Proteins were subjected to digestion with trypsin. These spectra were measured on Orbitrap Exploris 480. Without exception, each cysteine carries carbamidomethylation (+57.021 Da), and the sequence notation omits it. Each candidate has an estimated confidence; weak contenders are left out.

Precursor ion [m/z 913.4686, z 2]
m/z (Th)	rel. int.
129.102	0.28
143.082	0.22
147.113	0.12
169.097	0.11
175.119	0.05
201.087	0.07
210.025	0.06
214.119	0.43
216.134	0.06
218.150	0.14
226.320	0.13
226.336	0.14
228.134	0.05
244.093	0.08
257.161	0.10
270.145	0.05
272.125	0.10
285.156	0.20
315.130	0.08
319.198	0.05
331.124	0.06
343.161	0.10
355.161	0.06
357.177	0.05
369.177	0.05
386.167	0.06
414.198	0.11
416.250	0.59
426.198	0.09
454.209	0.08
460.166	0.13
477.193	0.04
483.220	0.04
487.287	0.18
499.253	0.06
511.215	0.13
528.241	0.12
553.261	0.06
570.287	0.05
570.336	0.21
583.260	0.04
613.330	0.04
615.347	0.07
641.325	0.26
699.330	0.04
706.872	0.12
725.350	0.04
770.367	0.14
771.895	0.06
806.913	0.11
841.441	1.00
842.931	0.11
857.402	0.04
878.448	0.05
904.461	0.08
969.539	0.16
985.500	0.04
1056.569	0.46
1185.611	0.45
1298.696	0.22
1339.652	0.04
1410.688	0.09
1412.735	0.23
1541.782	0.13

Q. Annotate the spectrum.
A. 147.113 [y(1)+ +K] | 218.150 [y(2)+ +A] | 319.198 [y(3)+ +T] | 416.250 [y(4)+ +P] | 487.287 [y(5)+ +A] | 615.347 [y(6)+ +Q] | 841.441 [y(8)+ +PE] | 969.539 [y(9)+ +K] | 1056.569 [y(10)+ +S] | 1185.611 [y(11)+ +E] | 1298.696 [y(12)+ +L] | 1412.735 [y(13)+ +N] | 706.872 [y(13)++] | 1541.782 [y(14)+ +E] | 806.913 [y(15)++ +A] | 143.082 [b(2)+ +AA] | 214.119 [b(3)+ +A] | 285.156 [b(4)+ +A] | 414.198 [b(5)+ +E] | 528.241 [b(6)+ +N] | 641.325 [b(7)+ +L] | 770.367 [b(8)+ +E] | 857.402 [b(9)+ +S] | 985.500 [b(10)+ +K] | 1339.652 [b(13)+ +PEQ] | 1410.688 [b(14)+ +A] | 129.102 [y(1)-H2O+] | 511.215 [b(6)-NH3+] | 257.161 [a(4)+] | 613.330 [a(7)+] | 904.461 [parent-H2O++] | 169.097 [internal AP] | 201.087 [internal AE] | 216.134 [internal SK] | 228.134 [internal NL] | 244.093 [internal EN] | 270.145 [internal APT] | 272.125 [internal AAE] | 315.130 [internal AEN] | 343.161 [internal AAAE] | 355.161 [internal PEQ] | 357.177 [internal ENL] | 386.167 [internal AAEN] | 426.198 [internal PEQA]

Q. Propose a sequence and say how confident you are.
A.
1. AAAAENLESKPEQAPTAK: firm

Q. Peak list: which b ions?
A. b2, b3, b4, b5, b6, b7, b8, b9, b10, b13 and b14.

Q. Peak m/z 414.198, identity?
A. Assignment for m/z 414.198: b(5)+, i.e. the first 5 residues (AAAAE), charge 1+.